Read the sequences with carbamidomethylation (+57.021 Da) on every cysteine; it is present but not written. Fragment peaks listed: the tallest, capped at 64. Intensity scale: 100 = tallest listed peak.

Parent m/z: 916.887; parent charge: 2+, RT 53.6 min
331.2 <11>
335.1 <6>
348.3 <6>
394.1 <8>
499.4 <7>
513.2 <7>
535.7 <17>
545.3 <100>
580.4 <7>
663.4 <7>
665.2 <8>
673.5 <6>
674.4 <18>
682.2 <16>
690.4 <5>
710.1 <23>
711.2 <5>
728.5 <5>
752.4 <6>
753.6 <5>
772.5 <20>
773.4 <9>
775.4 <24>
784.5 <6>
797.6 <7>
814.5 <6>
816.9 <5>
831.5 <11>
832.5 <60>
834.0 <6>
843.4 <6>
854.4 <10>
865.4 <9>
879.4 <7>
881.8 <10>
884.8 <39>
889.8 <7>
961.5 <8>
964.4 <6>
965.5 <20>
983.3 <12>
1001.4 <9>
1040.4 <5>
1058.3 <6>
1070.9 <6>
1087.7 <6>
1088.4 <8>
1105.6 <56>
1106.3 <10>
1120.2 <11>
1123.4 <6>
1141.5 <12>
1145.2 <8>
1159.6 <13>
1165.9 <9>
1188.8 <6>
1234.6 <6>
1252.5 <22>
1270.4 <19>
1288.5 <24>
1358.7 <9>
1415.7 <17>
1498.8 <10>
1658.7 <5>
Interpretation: ECQGN[-17.0265]GVWSGTEPICR
ID confidence: medium, 70%
Precursor neutral mass: 1831.759 Da
Fragment matches:
331.2 <11> <unknown>
335.1 <6> <y2>
348.3 <6> <unknown>
394.1 <8> <unknown>
499.4 <7> <unknown>
513.2 <7> <unknown>
535.7 <17> <unknown>
545.3 <100> <y4>
580.4 <7> <unknown>
663.4 <7> <unknown>
665.2 <8> <unknown>
673.5 <6> <unknown>
674.4 <18> <y5>
682.2 <16> <unknown>
690.4 <5> <unknown>
710.1 <23> <unknown>
711.2 <5> <unknown>
728.5 <5> <unknown>
752.4 <6> <unknown>
753.6 <5> <unknown>
772.5 <20> <y14²⁺>
773.4 <9> <unknown>
775.4 <24> <y6>
784.5 <6> <unknown>
797.6 <7> <unknown>
814.5 <6> <y7-H2O>
816.9 <5> <unknown>
831.5 <11> <unknown>
832.5 <60> <y7>
834.0 <6> <unknown>
843.4 <6> <y15-H2O²⁺>
854.4 <10> <unknown>
865.4 <9> <unknown>
879.4 <7> <unknown>
881.8 <10> <unknown>
884.8 <39> <unknown>
889.8 <7> <unknown>
961.5 <8> <unknown>
964.4 <6> <unknown>
965.5 <20> <unknown>
983.3 <12> <b9-H2O>
1001.4 <9> <b9>
1040.4 <5> <b10-H2O>
1058.3 <6> <b10>
1070.9 <6> <unknown>
1087.7 <6> <y9-H2O>
1088.4 <8> <y9-NH3>
1105.6 <56> <y9>
1106.3 <10> <unknown>
1120.2 <11> <unknown>
1123.4 <6> <unknown>
1141.5 <12> <b11-H2O>
1145.2 <8> <unknown>
1159.6 <13> <b11>
1165.9 <9> <unknown>
1188.8 <6> <unknown>
1234.6 <6> <unknown>
1252.5 <22> <unknown>
1270.4 <19> <unknown>
1288.5 <24> <b12>
1358.7 <9> <y12>
1415.7 <17> <y13>
1498.8 <10> <b14>
1658.7 <5> <b15>

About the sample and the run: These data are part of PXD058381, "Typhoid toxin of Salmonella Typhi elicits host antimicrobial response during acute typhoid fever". The sample material stems from Homo sapiens. Experimental condition: material: blood plasma, immunodepleted of 14 abundant proteins. Protease: trypsin. Recorded with CID fragmentation (instrument: LTQ Orbitrap Elite). Fragments were measured at unit resolution, so match them within 0.5 m/z.